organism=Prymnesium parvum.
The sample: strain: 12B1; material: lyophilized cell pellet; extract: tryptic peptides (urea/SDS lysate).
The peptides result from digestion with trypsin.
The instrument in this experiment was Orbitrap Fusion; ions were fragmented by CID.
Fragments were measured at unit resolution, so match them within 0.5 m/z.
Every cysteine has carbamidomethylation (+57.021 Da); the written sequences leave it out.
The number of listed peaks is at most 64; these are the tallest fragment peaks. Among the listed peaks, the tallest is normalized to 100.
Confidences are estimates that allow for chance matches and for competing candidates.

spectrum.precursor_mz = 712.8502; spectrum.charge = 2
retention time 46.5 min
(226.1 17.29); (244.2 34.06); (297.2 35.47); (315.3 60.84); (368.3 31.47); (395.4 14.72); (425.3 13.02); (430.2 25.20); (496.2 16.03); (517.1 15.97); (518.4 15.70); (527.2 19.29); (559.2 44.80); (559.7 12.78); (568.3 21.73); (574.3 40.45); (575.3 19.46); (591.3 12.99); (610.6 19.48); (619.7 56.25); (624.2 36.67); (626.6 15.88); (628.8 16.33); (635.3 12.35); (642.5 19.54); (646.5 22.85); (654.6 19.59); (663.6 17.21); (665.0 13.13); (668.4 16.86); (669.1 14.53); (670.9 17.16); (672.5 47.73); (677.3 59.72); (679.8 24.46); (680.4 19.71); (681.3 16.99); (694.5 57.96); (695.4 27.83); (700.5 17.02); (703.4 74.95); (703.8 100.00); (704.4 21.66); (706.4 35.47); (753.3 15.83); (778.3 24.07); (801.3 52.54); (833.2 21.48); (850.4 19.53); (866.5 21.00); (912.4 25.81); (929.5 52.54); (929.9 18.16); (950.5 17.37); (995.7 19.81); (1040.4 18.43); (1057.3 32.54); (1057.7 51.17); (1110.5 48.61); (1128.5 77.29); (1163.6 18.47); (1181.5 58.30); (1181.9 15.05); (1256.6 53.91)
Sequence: APQAQQELEDAPK
Reliability: firm
Mods: none | Precursor error: -5.9 ppm | Matched intensity: 53% | Protein: Major facilitator superfamily (MFS) profile domain-containing protein (AB1Y20_006015, A0AB34J220) | Observed mass: 1423.686 Da | Residues the ladder does not order: P12-K13
Peak identities:
- y2, 244.2
- y3, 315.3
- y4, 430.2
- y5, 559.2
- y6, 672.5
- y7, 801.3
- y8, 929.5
- y9, 1057.7
- y10, 1128.5
- y11, 1256.6
- y11^2, 628.8
- y12^2, 677.3
- b3, 297.2
- b4, 368.3
- b5, 496.2
- b6, 624.2
- b7, 753.3
- b8, 866.5
- b10, 1110.5
- b11, 1181.5
- y2-18, 226.1
- y8-17, 912.4
- y9-17, 1040.4
- b11-18, 1163.6
- precursor-18^2, 703.8